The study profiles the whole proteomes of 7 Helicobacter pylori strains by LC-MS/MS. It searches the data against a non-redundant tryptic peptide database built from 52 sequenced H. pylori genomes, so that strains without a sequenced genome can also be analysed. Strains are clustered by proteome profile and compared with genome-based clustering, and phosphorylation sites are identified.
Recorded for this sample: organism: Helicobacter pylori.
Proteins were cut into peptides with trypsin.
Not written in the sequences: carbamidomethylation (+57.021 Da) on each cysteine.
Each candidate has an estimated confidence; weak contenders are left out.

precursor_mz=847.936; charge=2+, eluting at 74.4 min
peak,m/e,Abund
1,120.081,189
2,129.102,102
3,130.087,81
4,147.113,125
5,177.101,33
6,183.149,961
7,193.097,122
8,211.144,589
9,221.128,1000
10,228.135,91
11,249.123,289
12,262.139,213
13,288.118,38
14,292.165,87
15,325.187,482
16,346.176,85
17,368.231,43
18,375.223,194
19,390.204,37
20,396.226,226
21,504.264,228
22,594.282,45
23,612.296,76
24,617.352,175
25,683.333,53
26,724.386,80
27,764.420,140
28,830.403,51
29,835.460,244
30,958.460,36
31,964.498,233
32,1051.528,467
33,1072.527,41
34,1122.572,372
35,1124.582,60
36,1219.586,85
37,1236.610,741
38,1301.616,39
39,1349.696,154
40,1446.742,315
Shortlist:
1. TFPLNASEAFLELDK (confidence 99%)
Elemental formula: C78H119N17O25 | Matched intensity: 92% | Bonds covered: 13 of 14 | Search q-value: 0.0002 | Species: Helicobacter pylori | Order taken from the database: T1-F2
Peak annotations:
221.13,a(2)
183.15,int PL-CO
1236.61,y(11)
211.14,int PL
325.19,int PLN
1051.53,y(9)
1122.57,y(10)
1446.74,y(13)
249.12,b(2)
835.46,y(7)
964.50,y(8)
504.26,y(4)
396.23,int PLNA
262.14,y(2)
375.22,y(3)
120.08,immonium F
617.35,y(5)
1349.70,y(12)
764.42,y(6)
147.11,y(1)
129.10,y(1)-H2O
228.14,int LN
1219.59,y(11)-NH3
346.18,b(3)
130.09,y(1)-NH3
612.30,int PLNASE
288.12,int ASE
390.20,int FLE